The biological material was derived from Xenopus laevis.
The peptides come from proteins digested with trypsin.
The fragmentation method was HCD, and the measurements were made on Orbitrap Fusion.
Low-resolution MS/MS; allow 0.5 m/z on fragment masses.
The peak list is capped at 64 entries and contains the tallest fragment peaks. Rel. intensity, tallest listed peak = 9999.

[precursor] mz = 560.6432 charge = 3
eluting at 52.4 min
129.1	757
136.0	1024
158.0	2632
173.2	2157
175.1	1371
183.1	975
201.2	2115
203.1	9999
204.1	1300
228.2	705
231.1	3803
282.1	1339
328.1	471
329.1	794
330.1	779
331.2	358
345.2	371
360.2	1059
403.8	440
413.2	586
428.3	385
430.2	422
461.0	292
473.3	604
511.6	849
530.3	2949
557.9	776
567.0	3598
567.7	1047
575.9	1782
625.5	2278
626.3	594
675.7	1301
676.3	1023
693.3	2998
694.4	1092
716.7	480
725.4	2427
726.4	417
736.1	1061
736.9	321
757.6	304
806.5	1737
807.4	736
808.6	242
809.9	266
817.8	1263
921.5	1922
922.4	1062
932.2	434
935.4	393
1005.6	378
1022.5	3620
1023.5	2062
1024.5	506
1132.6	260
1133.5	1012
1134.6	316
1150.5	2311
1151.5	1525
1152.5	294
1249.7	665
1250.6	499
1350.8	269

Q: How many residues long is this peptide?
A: 15 residues in total.

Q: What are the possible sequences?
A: MVVTVQTDLYGIGKR 0.99

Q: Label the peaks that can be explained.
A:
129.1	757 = ?
136.0	1024 = imm. Y
158.0	2632 = y1-17
173.2	2157 = ?
175.1	1371 = y1
183.1	975 = ?
201.2	2115 = ?
203.1	9999 = a2
204.1	1300 = ?
228.2	705 = ?
231.1	3803 = b2
282.1	1339 = ?
328.1	471 = ?
329.1	794 = ?
330.1	779 = ?
331.2	358 = ?
345.2	371 = ?
360.2	1059 = y3
403.8	440 = y7^2+
413.2	586 = b4-18
428.3	385 = ?
430.2	422 = ?
461.0	292 = ?
473.3	604 = y4
511.6	849 = ?
530.3	2949 = y5
557.9	776 = ?
567.0	3598 = b10-18^2+ or y10-18^2+
567.7	1047 = ?
575.9	1782 = b10^2+ or y10^2+
625.5	2278 = y11^2+
626.3	594 = ?
675.7	1301 = y12^2+
676.3	1023 = ?
693.3	2998 = y6
694.4	1092 = y6 iso1
716.7	480 = ?
725.4	2427 = y13^2+
726.4	417 = ?
736.1	1061 = ?
736.9	321 = ?
757.6	304 = ?
806.5	1737 = y7
807.4	736 = y7 iso1
808.6	242 = ?
809.9	266 = ?
817.8	1263 = ?
921.5	1922 = y8
922.4	1062 = y8 iso1
932.2	434 = ?
935.4	393 = ?
1005.6	378 = y9-17
1022.5	3620 = y9
1023.5	2062 = y9 iso1
1024.5	506 = ?
1132.6	260 = ?
1133.5	1012 = y10-17 or b10-17
1134.6	316 = ?
1150.5	2311 = y10 or b10
1151.5	1525 = ?
1152.5	294 = ?
1249.7	665 = y11
1250.6	499 = y11 iso1
1350.8	269 = y12

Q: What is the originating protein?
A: Zona pellucida sperm-binding protein 3 (xlZPC, Q6INF5), residues 1 to 15.

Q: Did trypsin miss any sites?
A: missed=1; after K14.